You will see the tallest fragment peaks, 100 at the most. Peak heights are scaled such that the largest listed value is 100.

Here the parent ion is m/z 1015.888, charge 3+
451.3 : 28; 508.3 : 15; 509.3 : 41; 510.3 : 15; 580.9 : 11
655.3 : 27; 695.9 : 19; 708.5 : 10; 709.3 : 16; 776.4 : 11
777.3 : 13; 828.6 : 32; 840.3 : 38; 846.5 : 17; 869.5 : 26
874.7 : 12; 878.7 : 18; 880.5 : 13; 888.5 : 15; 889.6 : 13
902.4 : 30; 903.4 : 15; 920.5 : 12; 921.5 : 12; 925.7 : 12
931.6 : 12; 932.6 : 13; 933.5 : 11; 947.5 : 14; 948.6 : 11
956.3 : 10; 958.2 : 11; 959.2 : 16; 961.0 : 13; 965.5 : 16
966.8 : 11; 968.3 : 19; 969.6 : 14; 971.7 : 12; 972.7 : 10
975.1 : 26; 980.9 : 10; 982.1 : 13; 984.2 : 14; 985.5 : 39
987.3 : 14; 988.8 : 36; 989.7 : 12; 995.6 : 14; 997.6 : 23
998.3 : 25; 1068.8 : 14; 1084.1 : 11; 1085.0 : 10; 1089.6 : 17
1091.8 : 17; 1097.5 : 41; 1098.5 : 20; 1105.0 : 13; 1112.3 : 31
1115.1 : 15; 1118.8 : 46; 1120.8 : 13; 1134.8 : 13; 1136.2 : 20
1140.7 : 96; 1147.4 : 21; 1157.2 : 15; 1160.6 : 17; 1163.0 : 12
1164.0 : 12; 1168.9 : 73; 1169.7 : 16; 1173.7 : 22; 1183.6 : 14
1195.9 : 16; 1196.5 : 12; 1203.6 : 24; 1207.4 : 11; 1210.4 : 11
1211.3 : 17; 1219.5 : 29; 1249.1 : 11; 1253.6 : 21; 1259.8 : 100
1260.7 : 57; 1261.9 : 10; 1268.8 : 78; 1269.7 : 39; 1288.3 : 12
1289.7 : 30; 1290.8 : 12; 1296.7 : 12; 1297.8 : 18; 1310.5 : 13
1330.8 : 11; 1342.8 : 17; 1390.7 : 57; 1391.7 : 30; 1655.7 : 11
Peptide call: (tmtpro)-IVC(cam)VIEAAETPFTGGVEVDVFGK(tmtpro)
Confidence in the match: 0.90
Other possibilities: n/a
Chemical formula: C126[13C]14H223N27[15N]4O41S; Matched intensity: 20%; Cleavages seen: 12 of 22; Observed mass: 3044.642 Da
Interpreted peaks:
mz,ion
451.3,y1
508.3,y2
655.3,y3
776.4,b4
828.6,y13++
869.5,y5
925.7,b15++
975.1,b16++
1089.6,b7
1097.5,y7
1098.5,y7 isotope
1160.6,b8
1253.6,y9
1289.7,b9
1290.8,b9 isotope
1390.7,b10
1391.7,b10 isotope
1655.7,y13

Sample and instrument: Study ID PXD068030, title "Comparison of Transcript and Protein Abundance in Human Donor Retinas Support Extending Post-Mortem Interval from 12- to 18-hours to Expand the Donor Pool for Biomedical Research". The sample was sourced from Homo sapiens. Conditions of this sample: material: retina (macular punch inferior to fovea); mixed in multiplex: post-mortem interval 12 h and 18 h, 7 donors; fraction: high pH fraction 30% acetonitrile. Enzyme used for proteolysis: trypsin. MS/MS on Orbitrap Eclipse, fragmentation by CID. Expect fragment mass errors of up to 0.5 m/z.